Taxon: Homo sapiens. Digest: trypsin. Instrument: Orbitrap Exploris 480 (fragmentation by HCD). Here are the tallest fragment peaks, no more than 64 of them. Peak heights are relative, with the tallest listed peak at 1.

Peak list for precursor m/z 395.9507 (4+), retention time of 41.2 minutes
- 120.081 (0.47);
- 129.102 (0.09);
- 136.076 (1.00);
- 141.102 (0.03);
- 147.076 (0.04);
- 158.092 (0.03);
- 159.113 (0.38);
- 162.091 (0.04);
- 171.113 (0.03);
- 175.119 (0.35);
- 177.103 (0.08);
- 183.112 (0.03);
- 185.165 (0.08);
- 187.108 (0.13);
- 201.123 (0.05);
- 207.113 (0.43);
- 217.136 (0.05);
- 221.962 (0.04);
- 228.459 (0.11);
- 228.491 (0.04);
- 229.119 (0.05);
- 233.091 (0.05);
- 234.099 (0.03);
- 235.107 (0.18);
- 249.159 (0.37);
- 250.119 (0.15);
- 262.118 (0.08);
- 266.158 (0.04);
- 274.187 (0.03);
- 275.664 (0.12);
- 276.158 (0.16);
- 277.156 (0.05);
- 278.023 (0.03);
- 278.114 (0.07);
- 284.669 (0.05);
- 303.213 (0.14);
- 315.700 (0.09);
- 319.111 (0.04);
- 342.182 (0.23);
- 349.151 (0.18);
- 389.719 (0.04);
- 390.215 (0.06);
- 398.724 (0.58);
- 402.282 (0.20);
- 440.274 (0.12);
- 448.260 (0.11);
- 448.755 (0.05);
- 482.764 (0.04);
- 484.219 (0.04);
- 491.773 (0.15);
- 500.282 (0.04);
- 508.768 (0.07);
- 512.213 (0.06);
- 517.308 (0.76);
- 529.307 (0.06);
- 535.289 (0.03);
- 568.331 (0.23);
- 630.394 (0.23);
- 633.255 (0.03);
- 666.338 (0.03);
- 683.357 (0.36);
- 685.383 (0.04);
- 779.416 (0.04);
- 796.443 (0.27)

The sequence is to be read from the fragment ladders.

The neutral mass is 1579.774 Da for the 4+ precursor at m/z 395.9507.

y series, C-terminal residue first, counted from water plus a proton (19.018):
y1 175.119: +156.101 = R
y2 303.213: +128.094 = K
y3 440.274: +137.061 = H
y4 568.331: +128.057 = Q
y5 683.357: +115.026 = D
y6 796.443: +113.086 = L/I
Interval from the last y ion to the full peptide (MH+): 784.34 = a gap of unknown composition

b-ion series, N-terminus onward, starting at 1.007 (a proton):
b2 235.107: +234.100 = maybe A + Y, or F + S, or H + P; order not shown
b3 349.151: +114.044 = N
b4 512.213: +163.062 = Y

The complement of y 796.443 lies 273.13 from b 512.213: a gap of unknown composition

These steps get as far as (234.100 Da)NY(273.13 Da)LDQHKR, leaving the gaps open. Read L as L or I.

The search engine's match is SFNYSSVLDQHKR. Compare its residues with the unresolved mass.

- SF: calculated 234.100, observed 234.100
- SSV: calculated 273.132, observed 273.13
The peptide's calculated mass is 1579.774 Da.

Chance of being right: 99%
Ions assigned: 136.076 immonium Y, 398.724 y6(2+), 120.081 immonium F, 207.113 a2, 159.113 internal-SV-28, 683.357 y5, 175.119 y1, 796.443 y6, 342.182 y5(2+), 568.331 y4, 349.151 b3, 235.107 b2, 276.158 y4-17(2+), 250.119 internal-NY-28, 491.773 y8(2+), 303.213 y2, 187.108 internal-SV, 440.274 y3, 448.260 y7(2+), 228.459 y5(3+), 262.118 internal-FN, 278.114 internal-NY, 390.215 y6-17(2+), 512.213 b4, 284.669 y4(2+), 201.123 internal-LD-28, 229.119 internal-LD, 389.719 y6-18(2+), 484.219 a4, 482.764 y8-18(2+), 779.416 y6-17, 535.289 y9(2+), 666.338 y5-17, 158.092 y1-17